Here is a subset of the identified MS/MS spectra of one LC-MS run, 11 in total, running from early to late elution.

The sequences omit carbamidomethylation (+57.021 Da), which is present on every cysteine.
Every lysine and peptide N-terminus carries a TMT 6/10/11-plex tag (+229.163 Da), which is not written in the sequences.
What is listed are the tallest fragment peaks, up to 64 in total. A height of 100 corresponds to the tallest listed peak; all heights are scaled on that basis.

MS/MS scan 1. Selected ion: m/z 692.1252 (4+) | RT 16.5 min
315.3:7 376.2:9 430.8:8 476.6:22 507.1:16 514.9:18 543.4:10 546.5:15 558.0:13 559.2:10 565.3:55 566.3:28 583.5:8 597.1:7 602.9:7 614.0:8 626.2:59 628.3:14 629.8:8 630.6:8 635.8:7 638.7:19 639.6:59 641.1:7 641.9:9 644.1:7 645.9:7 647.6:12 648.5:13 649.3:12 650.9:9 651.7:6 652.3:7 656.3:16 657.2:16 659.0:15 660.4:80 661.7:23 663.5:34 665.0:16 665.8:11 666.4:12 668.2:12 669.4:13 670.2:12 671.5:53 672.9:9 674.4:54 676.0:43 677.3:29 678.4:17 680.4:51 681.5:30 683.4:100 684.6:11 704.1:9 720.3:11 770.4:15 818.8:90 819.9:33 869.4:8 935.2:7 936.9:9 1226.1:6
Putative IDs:
1. RSNVSSPATPTASSSSSTTPTRK, probability 90%
Bond coverage: 7 of 22; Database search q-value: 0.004; From protein: TP53-binding protein 1 (TP53BP1, Q12888); Protein's organism: Homo sapiens
Peak assignments:
315.3 7 n/a
376.2 9 y1
430.8 8 b6^2
476.6 22 n/a
507.1 16 n/a
514.9 18 b8^2
543.4 10 n/a
546.5 15 y14^3
558.0 13 n/a
559.2 10 n/a
565.3 55 b9^2
566.3 28 n/a
583.5 8 n/a
597.1 7 n/a
602.9 7 n/a
614.0 8 b10^2
626.2 59 n/a
628.3 14 n/a
629.8 8 n/a
630.6 8 n/a
635.8 7 n/a
638.7 19 n/a
639.6 59 n/a
641.1 7 y10^2
641.9 9 n/a
644.1 7 n/a
645.9 7 n/a
647.6 12 n/a
648.5 13 n/a
649.3 12 n/a
650.9 9 n/a
651.7 6 n/a
652.3 7 n/a
656.3 16 n/a
657.2 16 n/a
659.0 15 n/a
660.4 80 n/a
661.7 23 n/a
663.5 34 n/a
665.0 16 n/a
665.8 11 n/a
666.4 12 n/a
668.2 12 n/a
669.4 13 b4-NH3
670.2 12 n/a
671.5 53 n/a
672.9 9 n/a
674.4 54 n/a
676.0 43 n/a
677.3 29 n/a
678.4 17 n/a
680.4 51 n/a
681.5 30 n/a
683.4 100 n/a
684.6 11 n/a
704.1 9 n/a
720.3 11 y12^2
770.4 15 y13^2
818.8 90 y14^2
819.9 33 n/a
869.4 8 y15^2
935.2 7 n/a
936.9 9 n/a
1226.1 6 n/a

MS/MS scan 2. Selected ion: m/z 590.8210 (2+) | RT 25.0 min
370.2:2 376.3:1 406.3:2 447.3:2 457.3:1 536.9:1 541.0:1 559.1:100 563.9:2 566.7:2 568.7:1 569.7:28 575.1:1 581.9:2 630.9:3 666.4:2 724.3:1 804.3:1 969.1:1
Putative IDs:
1. M(ox)FVTPGAGR, probability 90%
Bond coverage: 0 of 8; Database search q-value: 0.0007; From protein: Dihydropyrimidinase-related protein 4 (DPYSL4, O14531); Protein's organism: Homo sapiens
Peak assignments: none made

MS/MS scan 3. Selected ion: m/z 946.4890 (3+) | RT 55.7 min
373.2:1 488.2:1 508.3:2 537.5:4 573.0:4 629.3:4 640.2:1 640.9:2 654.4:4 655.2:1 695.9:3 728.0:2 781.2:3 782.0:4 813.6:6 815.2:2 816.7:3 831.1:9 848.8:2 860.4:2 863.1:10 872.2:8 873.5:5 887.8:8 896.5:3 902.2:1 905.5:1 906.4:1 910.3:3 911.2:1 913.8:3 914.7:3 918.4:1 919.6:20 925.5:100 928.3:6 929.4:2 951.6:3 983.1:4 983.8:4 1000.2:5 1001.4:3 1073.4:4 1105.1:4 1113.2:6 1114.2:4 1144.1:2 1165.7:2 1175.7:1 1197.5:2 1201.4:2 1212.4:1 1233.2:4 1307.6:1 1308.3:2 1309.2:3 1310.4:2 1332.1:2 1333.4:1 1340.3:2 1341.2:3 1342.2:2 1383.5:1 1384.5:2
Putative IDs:
1. EEVKEAYM(ox)GNVLQGGEGQAPTR, probability 99%
Bond coverage: 8 of 21; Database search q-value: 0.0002; From protein: Acetyl-CoA acetyltransferase, mitochondrial (ACAT1, P24752); Protein's organism: Homo sapiens
Peak assignments:
373.2 1 n/a
488.2 1 n/a
508.3 2 n/a
537.5 4 n/a
573.0 4 n/a
629.3 4 y6
640.2 1 n/a
640.9 2 n/a
654.4 4 n/a
655.2 1 n/a
695.9 3 n/a
728.0 2 n/a
781.2 3 n/a
782.0 4 n/a
813.6 6 n/a
815.2 2 n/a
816.7 3 n/a
831.1 9 n/a
848.8 2 n/a
860.4 2 n/a
863.1 10 b11^2
872.2 8 y9
873.5 5 n/a
887.8 8 n/a
896.5 3 n/a
902.2 1 n/a
905.5 1 n/a
906.4 1 n/a
910.3 3 n/a
911.2 1 n/a
913.8 3 n/a
914.7 3 n/a
918.4 1 n/a
919.6 20 b12^2
925.5 100 n/a
928.3 6 n/a
929.4 2 n/a
951.6 3 n/a
983.1 4 n/a
983.8 4 n/a
1000.2 5 y10
1001.4 3 y10 iso1
1073.4 4 b5
1105.1 4 b16^2
1113.2 6 n/a
1114.2 4 n/a
1144.1 2 n/a
1165.7 2 n/a
1175.7 1 n/a
1197.5 2 b18^2
1201.4 2 n/a
1212.4 1 n/a
1233.2 4 n/a
1307.6 1 n/a
1308.3 2 n/a
1309.2 3 n/a
1310.4 2 n/a
1332.1 2 b21^2
1333.4 1 n/a
1340.3 2 n/a
1341.2 3 n/a
1342.2 2 n/a
1383.5 1 y14
1384.5 2 n/a

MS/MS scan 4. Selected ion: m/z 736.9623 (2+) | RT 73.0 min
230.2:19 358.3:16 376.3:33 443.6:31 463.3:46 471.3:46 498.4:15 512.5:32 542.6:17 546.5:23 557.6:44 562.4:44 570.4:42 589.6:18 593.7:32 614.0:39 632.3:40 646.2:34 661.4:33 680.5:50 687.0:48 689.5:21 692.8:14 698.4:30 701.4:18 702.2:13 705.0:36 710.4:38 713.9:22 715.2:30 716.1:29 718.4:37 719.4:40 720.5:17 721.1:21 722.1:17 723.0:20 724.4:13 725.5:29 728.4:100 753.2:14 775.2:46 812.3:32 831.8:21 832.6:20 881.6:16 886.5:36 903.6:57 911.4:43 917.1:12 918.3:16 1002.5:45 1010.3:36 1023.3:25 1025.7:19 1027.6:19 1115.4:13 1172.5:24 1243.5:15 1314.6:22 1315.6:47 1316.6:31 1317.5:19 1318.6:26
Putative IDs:
1. AGLVQNVVSK, probability 99%
Bond coverage: 8 of 9; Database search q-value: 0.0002; From protein: Solute carrier family 22 member 23 (SLC22A23, A1A5C7); Protein's organism: Homo sapiens
Peak assignments:
230.2 19 n/a
358.3 16 b2
376.3 33 y1
443.6 31 n/a
463.3 46 y2
471.3 46 b3
498.4 15 n/a
512.5 32 n/a
542.6 17 n/a
546.5 23 n/a
557.6 44 n/a
562.4 44 y3
570.4 42 b4
589.6 18 n/a
593.7 32 n/a
614.0 39 n/a
632.3 40 n/a
646.2 34 n/a
661.4 33 y4
680.5 50 n/a
687.0 48 n/a
689.5 21 n/a
692.8 14 n/a
698.4 30 b5
701.4 18 n/a
702.2 13 n/a
705.0 36 n/a
710.4 38 n/a
713.9 22 n/a
715.2 30 n/a
716.1 29 n/a
718.4 37 n/a
719.4 40 n/a
720.5 17 n/a
721.1 21 n/a
722.1 17 n/a
723.0 20 n/a
724.4 13 n/a
725.5 29 n/a
728.4 100 n/a
753.2 14 n/a
775.2 46 n/a
812.3 32 b6
831.8 21 n/a
832.6 20 n/a
881.6 16 n/a
886.5 36 n/a
903.6 57 y6
911.4 43 n/a
917.1 12 n/a
918.3 16 n/a
1002.5 45 y7
1010.3 36 n/a
1023.3 25 n/a
1025.7 19 n/a
1027.6 19 n/a
1115.4 13 n/a
1172.5 24 n/a
1243.5 15 n/a
1314.6 22 n/a
1315.6 47 n/a
1316.6 31 n/a
1317.5 19 n/a
1318.6 26 n/a

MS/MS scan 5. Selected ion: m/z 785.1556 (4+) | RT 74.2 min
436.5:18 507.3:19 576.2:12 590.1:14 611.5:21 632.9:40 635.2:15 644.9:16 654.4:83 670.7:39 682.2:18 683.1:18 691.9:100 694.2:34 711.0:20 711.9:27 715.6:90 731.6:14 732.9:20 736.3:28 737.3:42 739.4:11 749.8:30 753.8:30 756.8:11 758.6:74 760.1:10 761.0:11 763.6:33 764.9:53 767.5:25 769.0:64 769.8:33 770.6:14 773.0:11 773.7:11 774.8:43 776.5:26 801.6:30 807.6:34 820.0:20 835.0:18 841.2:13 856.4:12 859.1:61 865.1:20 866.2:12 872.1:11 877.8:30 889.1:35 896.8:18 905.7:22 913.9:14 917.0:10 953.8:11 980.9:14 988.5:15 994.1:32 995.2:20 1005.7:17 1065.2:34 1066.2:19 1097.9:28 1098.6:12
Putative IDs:
1. RLQEDKEQM(ox)AQQLAEETQGFQR, probability 85%
Bond coverage: 7 of 21; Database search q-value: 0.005; From protein: Plectin (PLEC, Q15149); Protein's organism: Homo sapiens
Peak assignments:
436.5 18 n/a
507.3 19 n/a
576.2 12 n/a
590.1 14 n/a
611.5 21 n/a
632.9 40 n/a
635.2 15 y5
644.9 16 n/a
654.4 83 n/a
670.7 39 n/a
682.2 18 n/a
683.1 18 n/a
691.9 100 n/a
694.2 34 n/a
711.0 20 n/a
711.9 27 n/a
715.6 90 n/a
731.6 14 n/a
732.9 20 n/a
736.3 28 y6
737.3 42 n/a
739.4 11 n/a
749.8 30 n/a
753.8 30 y13^2
756.8 11 n/a
758.6 74 n/a
760.1 10 n/a
761.0 11 n/a
763.6 33 n/a
764.9 53 n/a
767.5 25 n/a
769.0 64 n/a
769.8 33 n/a
770.6 14 n/a
773.0 11 n/a
773.7 11 n/a
774.8 43 n/a
776.5 26 n/a
801.6 30 n/a
807.6 34 n/a
820.0 20 n/a
835.0 18 n/a
841.2 13 n/a
856.4 12 n/a
859.1 61 n/a
865.1 20 y7
866.2 12 y7 iso1
872.1 11 n/a
877.8 30 b18^3
889.1 35 n/a
896.8 18 n/a
905.7 22 n/a
913.9 14 n/a
917.0 10 n/a
953.8 11 n/a
980.9 14 n/a
988.5 15 n/a
994.1 32 y8
995.2 20 y8 iso1
1005.7 17 n/a
1065.2 34 y9
1066.2 19 y9 iso1
1097.9 28 n/a
1098.6 12 n/a

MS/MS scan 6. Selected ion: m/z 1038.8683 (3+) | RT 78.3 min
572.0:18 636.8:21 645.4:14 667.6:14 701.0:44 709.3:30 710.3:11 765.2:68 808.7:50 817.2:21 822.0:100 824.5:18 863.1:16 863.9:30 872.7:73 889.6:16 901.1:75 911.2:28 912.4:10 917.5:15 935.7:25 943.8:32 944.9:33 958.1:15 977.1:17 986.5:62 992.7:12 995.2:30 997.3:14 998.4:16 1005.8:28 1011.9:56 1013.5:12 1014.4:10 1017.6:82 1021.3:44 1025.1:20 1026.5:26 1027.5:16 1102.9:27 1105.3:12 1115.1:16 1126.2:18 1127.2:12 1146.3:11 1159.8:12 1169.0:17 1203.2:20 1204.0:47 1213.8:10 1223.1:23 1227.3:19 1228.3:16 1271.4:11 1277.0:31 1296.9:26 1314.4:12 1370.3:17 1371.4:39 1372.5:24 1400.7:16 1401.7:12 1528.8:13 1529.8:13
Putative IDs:
1. KIAELEEEQSQGSTTNSDWM(ox)K, probability 99%
Bond coverage: 14 of 20; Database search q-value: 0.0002; From protein: Microtubule-associated protein 1B (MAP1B, P46821); Protein's organism: Homo sapiens
Peak assignments:
572.0 18 b6^2
636.8 21 n/a
645.4 14 n/a
667.6 14 n/a
701.0 44 b8^2
709.3 30 y3
710.3 11 y3 iso1
765.2 68 b9^2
808.7 50 b10^2
817.2 21 n/a
822.0 100 n/a
824.5 18 n/a
863.1 16 n/a
863.9 30 n/a
872.7 73 b11^2
889.6 16 n/a
901.1 75 b12^2
911.2 28 y5
912.4 10 n/a
917.5 15 n/a
935.7 25 n/a
943.8 32 n/a
944.9 33 b13^2
958.1 15 n/a
977.1 17 n/a
986.5 62 n/a
992.7 12 n/a
995.2 30 b14^2
997.3 14 n/a
998.4 16 n/a
1005.8 28 n/a
1011.9 56 n/a
1013.5 12 b5
1014.4 10 n/a
1017.6 82 n/a
1021.3 44 n/a
1025.1 20 n/a
1026.5 26 n/a
1027.5 16 n/a
1102.9 27 b16^2
1105.3 12 n/a
1115.1 16 n/a
1126.2 18 n/a
1127.2 12 n/a
1146.3 11 b17^2
1159.8 12 n/a
1169.0 17 n/a
1203.2 20 n/a
1204.0 47 b18^2
1213.8 10 n/a
1223.1 23 n/a
1227.3 19 y8
1228.3 16 y8 iso1
1271.4 11 n/a
1277.0 31 n/a
1296.9 26 b19^2
1314.4 12 y9
1370.3 17 b20^2
1371.4 39 y10
1372.5 24 y10 iso1
1400.7 16 b8
1401.7 12 b8 iso1
1528.8 13 b9
1529.8 13 b9 iso1

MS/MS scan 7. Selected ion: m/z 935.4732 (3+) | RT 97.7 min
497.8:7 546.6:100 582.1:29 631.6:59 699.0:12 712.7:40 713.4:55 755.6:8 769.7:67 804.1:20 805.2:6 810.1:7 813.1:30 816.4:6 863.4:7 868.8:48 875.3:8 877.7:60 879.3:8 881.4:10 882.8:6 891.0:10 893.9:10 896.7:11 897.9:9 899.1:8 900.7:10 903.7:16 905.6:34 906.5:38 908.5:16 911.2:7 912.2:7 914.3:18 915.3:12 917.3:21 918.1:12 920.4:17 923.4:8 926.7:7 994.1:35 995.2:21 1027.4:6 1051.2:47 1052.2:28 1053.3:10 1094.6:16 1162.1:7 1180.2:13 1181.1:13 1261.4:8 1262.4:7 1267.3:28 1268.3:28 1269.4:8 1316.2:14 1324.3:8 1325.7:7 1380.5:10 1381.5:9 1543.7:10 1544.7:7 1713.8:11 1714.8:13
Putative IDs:
1. EKYPDAVYLSEGPSSCSMGIR, probability 99%
Bond coverage: 9 of 20; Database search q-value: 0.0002; From protein: Centromere protein P (CENPP, Q6IPU0); Protein's organism: Homo sapiens
Peak assignments:
497.8 7 y9^2
546.6 100 b5^2
582.1 29 n/a
631.6 59 b7^2
699.0 12 n/a
712.7 40 b8^2
713.4 55 n/a
755.6 8 n/a
769.7 67 b9^2
804.1 20 n/a
805.2 6 n/a
810.1 7 y7
813.1 30 b10^2
816.4 6 n/a
863.4 7 n/a
868.8 48 b11-H2O^2 or b11-NH3^2
875.3 8 n/a
877.7 60 b11^2
879.3 8 b3
881.4 10 n/a
882.8 6 n/a
891.0 10 n/a
893.9 10 n/a
896.7 11 b12-H2O^2
897.9 9 n/a
899.1 8 n/a
900.7 10 n/a
903.7 16 n/a
905.6 34 b12^2
906.5 38 n/a
908.5 16 n/a
911.2 7 n/a
912.2 7 n/a
914.3 18 n/a
915.3 12 n/a
917.3 21 n/a
918.1 12 n/a
920.4 17 n/a
923.4 8 n/a
926.7 7 n/a
994.1 35 y9
995.2 21 y9 iso1
1027.4 6 n/a
1051.2 47 y10
1052.2 28 y10 iso1
1053.3 10 n/a
1094.6 16 n/a
1162.1 7 n/a
1180.2 13 y11
1181.1 13 y11 iso1
1261.4 8 b7
1262.4 7 b7 iso1
1267.3 28 y12
1268.3 28 y12 iso1
1269.4 8 n/a
1316.2 14 n/a
1324.3 8 n/a
1325.7 7 n/a
1380.5 10 y13
1381.5 9 y13 iso1
1543.7 10 y14
1544.7 7 y14 iso1
1713.8 11 n/a
1714.8 13 n/a

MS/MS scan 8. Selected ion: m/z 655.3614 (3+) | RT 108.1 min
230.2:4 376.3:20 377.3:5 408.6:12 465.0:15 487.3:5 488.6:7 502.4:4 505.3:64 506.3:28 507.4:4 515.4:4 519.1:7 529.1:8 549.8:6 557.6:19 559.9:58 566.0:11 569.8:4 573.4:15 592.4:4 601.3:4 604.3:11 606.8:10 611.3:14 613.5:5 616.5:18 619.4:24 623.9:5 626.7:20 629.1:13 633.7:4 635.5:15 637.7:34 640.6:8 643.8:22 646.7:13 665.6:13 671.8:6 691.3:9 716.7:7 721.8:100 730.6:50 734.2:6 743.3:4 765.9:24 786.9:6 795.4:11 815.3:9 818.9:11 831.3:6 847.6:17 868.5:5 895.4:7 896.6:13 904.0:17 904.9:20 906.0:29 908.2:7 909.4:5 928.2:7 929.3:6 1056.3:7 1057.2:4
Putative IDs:
1. LATWNLQGCSVEK, probability 90%
Bond coverage: 8 of 12; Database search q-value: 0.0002; From protein: Endonuclease/exonuclease/phosphatase family domain-containing protein 1 (EEPD1, Q7L9B9); Protein's organism: Homo sapiens
Peak assignments:
230.2 4 n/a
376.3 20 y1
377.3 5 y1 iso1
408.6 12 n/a
465.0 15 b6^2
487.3 5 n/a
488.6 7 n/a
502.4 4 n/a
505.3 64 y2
506.3 28 y2 iso1
507.4 4 n/a
515.4 4 b3
519.1 7 n/a
529.1 8 n/a
549.8 6 n/a
557.6 19 b8^2
559.9 58 n/a
566.0 11 n/a
569.8 4 n/a
573.4 15 n/a
592.4 4 n/a
601.3 4 n/a
604.3 11 y3
606.8 10 n/a
611.3 14 n/a
613.5 5 n/a
616.5 18 n/a
619.4 24 n/a
623.9 5 n/a
626.7 20 n/a
629.1 13 n/a
633.7 4 n/a
635.5 15 n/a
637.7 34 b9^2
640.6 8 n/a
643.8 22 n/a
646.7 13 n/a
665.6 13 n/a
671.8 6 n/a
691.3 9 y4
716.7 7 n/a
721.8 100 b11-H2O^2
730.6 50 b11^2
734.2 6 n/a
743.3 4 n/a
765.9 24 n/a
786.9 6 n/a
795.4 11 b12^2
815.3 9 b5
818.9 11 n/a
831.3 6 n/a
847.6 17 n/a
868.5 5 n/a
895.4 7 n/a
896.6 13 n/a
904.0 17 n/a
904.9 20 n/a
906.0 29 n/a
908.2 7 n/a
909.4 5 n/a
928.2 7 n/a
929.3 6 n/a
1056.3 7 n/a
1057.2 4 n/a

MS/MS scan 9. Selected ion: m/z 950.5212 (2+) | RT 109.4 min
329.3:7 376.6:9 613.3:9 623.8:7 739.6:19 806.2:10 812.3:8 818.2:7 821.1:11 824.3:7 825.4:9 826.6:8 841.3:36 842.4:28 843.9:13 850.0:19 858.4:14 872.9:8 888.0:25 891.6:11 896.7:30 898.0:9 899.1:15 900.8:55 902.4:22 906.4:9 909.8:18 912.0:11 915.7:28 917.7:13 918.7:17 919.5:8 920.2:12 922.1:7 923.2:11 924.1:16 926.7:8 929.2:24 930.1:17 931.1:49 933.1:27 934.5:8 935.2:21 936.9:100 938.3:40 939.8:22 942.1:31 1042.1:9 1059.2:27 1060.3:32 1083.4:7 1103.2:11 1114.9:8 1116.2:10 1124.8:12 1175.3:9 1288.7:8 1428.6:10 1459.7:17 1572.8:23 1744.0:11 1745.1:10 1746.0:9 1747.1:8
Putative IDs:
1. VLGNLDLQSEEIQGR, probability 90%
Bond coverage: 4 of 14; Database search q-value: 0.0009; From protein: Lysine-specific demethylase 6B (KDM6B, O15054); Protein's organism: Homo sapiens
Peak assignments:
329.3 7 b1
376.6 9 n/a
613.3 9 b4
623.8 7 n/a
739.6 19 n/a
806.2 10 n/a
812.3 8 n/a
818.2 7 y7
821.1 11 n/a
824.3 7 b6-NH3
825.4 9 n/a
826.6 8 n/a
841.3 36 b6
842.4 28 n/a
843.9 13 n/a
850.0 19 n/a
858.4 14 n/a
872.9 8 n/a
888.0 25 n/a
891.6 11 n/a
896.7 30 n/a
898.0 9 n/a
899.1 15 n/a
900.8 55 n/a
902.4 22 n/a
906.4 9 n/a
909.8 18 n/a
912.0 11 n/a
915.7 28 n/a
917.7 13 n/a
918.7 17 n/a
919.5 8 n/a
920.2 12 n/a
922.1 7 n/a
923.2 11 n/a
924.1 16 n/a
926.7 8 a7
929.2 24 n/a
930.1 17 n/a
931.1 49 n/a
933.1 27 n/a
934.5 8 n/a
935.2 21 n/a
936.9 100 n/a
938.3 40 n/a
939.8 22 n/a
942.1 31 n/a
1042.1 9 n/a
1059.2 27 n/a
1060.3 32 n/a
1083.4 7 n/a
1103.2 11 n/a
1114.9 8 n/a
1116.2 10 n/a
1124.8 12 n/a
1175.3 9 n/a
1288.7 8 n/a
1428.6 10 n/a
1459.7 17 n/a
1572.8 23 n/a
1744.0 11 n/a
1745.1 10 n/a
1746.0 9 n/a
1747.1 8 n/a

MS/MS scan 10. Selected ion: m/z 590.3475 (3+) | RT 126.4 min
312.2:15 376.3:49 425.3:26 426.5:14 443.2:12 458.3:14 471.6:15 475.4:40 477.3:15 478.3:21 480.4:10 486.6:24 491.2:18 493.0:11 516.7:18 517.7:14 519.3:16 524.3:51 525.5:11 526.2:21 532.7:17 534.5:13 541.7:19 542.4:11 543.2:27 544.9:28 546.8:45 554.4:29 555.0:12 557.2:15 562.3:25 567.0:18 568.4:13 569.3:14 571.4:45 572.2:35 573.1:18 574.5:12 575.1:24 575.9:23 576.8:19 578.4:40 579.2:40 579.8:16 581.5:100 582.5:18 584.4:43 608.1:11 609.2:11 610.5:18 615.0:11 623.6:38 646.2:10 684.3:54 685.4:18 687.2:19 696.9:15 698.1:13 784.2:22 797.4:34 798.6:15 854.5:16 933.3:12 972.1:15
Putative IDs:
1. DILLLGNNYVIHR, probability 99%
Bond coverage: 8 of 12; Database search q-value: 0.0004; From protein: Hepatocyte nuclear factor 4-gamma (HNF4G, Q14541); Protein's organism: Homo sapiens
Peak assignments:
312.2 15 y2
376.3 49 n/a
425.3 26 y3
426.5 14 n/a
443.2 12 n/a
458.3 14 b2 or y7^2
471.6 15 n/a
475.4 40 n/a
477.3 15 n/a
478.3 21 n/a
480.4 10 n/a
486.6 24 y8^2
491.2 18 n/a
493.0 11 n/a
516.7 18 n/a
517.7 14 n/a
519.3 16 n/a
524.3 51 y4
525.5 11 n/a
526.2 21 n/a
532.7 17 n/a
534.5 13 n/a
541.7 19 b8^2
542.4 11 n/a
543.2 27 y9^2 or a3
544.9 28 n/a
546.8 45 n/a
554.4 29 n/a
555.0 12 n/a
557.2 15 n/a
562.3 25 n/a
567.0 18 n/a
568.4 13 n/a
569.3 14 n/a
571.4 45 b3
572.2 35 n/a
573.1 18 n/a
574.5 12 n/a
575.1 24 n/a
575.9 23 n/a
576.8 19 n/a
578.4 40 n/a
579.2 40 n/a
579.8 16 n/a
581.5 100 n/a
582.5 18 n/a
584.4 43 parent-H2O^3
608.1 11 n/a
609.2 11 n/a
610.5 18 n/a
615.0 11 n/a
623.6 38 b9^2
646.2 10 n/a
684.3 54 b4
685.4 18 b4 iso1
687.2 19 y5
696.9 15 n/a
698.1 13 n/a
784.2 22 n/a
797.4 34 b5
798.6 15 b5 iso1
854.5 16 b6
933.3 12 n/a
972.1 15 n/a

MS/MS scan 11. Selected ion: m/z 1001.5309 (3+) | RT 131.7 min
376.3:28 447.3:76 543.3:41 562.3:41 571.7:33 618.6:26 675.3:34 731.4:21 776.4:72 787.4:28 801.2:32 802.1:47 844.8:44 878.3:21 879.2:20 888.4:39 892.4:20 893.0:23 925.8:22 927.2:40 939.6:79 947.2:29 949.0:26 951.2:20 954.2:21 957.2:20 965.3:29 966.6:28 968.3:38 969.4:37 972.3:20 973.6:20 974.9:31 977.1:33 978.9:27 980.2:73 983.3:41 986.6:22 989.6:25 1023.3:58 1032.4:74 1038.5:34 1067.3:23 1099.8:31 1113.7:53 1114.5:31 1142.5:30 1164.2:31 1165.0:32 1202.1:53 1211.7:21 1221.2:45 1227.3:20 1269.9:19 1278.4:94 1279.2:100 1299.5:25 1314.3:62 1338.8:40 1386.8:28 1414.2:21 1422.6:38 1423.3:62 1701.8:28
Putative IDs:
1. GMTRPLSTLISSSQSCQYTLDAK, probability 99%
Bond coverage: 12 of 22; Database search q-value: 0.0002; From protein: Apolipoprotein B-100 (APOB, P04114); Protein's organism: Homo sapiens
Peak assignments:
376.3 28 y1
447.3 76 y2
543.3 41 n/a
562.3 41 y3
571.7 33 n/a
618.6 26 n/a
675.3 34 y4 or b4
731.4 21 n/a
776.4 72 y5
787.4 28 n/a
801.2 32 n/a
802.1 47 n/a
844.8 44 b14^2
878.3 21 n/a
879.2 20 n/a
888.4 39 b15^2
892.4 20 n/a
893.0 23 n/a
925.8 22 n/a
927.2 40 n/a
939.6 79 y6
947.2 29 n/a
949.0 26 n/a
951.2 20 n/a
954.2 21 n/a
957.2 20 n/a
965.3 29 y15^2
966.6 28 n/a
968.3 38 b16^2
969.4 37 n/a
972.3 20 b7
973.6 20 n/a
974.9 31 n/a
977.1 33 n/a
978.9 27 n/a
980.2 73 n/a
983.3 41 n/a
986.6 22 n/a
989.6 25 n/a
1023.3 58 n/a
1032.4 74 b17^2
1038.5 34 n/a
1067.3 23 n/a
1099.8 31 n/a
1113.7 53 n/a
1114.5 31 n/a
1142.5 30 n/a
1164.2 31 n/a
1165.0 32 y19^2 or b19^2
1202.1 53 n/a
1211.7 21 n/a
1221.2 45 b20^2
1227.3 20 n/a
1269.9 19 b21-H2O^2
1278.4 94 b21^2
1279.2 100 n/a
1299.5 25 b10
1314.3 62 b22^2
1338.8 40 n/a
1386.8 28 b11
1414.2 21 n/a
1422.6 38 n/a
1423.3 62 n/a
1701.8 28 n/a

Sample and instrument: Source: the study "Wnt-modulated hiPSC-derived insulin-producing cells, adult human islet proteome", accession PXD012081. The sample originates from Homo sapiens. Recorded for this sample: run type: fraction series; material: hiPSC-derived pancreatic endocrine cells and adult pancreatic islets (mixed in TMT pool); extract: basic pH reversed-phase peptide fraction. The proteins were cleaved with trypsin. Tandem mass spectra were obtained on Orbitrap Fusion by means of CID fragmentation. The fragment scans are low resolution (about ±0.5 m/z).